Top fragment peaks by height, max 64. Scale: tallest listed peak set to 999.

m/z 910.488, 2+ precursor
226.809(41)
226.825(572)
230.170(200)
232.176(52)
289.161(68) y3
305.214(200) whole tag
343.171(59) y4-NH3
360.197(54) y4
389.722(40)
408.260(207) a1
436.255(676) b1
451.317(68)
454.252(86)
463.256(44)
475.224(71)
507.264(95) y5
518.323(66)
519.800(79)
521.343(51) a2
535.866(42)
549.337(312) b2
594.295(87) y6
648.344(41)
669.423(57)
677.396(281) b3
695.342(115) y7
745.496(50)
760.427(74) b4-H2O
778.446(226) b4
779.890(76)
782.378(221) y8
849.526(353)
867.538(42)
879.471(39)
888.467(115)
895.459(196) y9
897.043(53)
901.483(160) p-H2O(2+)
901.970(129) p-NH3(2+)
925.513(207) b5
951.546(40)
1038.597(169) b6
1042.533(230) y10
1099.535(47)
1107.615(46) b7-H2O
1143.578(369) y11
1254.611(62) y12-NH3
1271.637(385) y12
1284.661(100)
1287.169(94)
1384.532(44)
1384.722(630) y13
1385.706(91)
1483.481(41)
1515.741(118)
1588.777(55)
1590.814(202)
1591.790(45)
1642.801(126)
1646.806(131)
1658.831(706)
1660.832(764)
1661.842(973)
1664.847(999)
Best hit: [+304.2071]-MLQTFLSTSFAGGR
Match confidence: 0.85
Competing matches: [+304.2071]-MIQTFLSTSFAGGR - 0.15
Molecular formula: C75[13C]7H131N19[15N]2O23S
Monoisotopic mass: 1818.9623 Da
Matched intensity: 44%
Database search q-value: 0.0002

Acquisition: Sampled organism(s): Bdellovibrio bacteriovorus HD100. Sample details: strain: HD100 and K-12 MG1655; material: cell pellet; genotype: wild type; medium: Ca/HEPES buffer. The digestion used trypsin. Analysis was carried out on Orbitrap Fusion Lumos.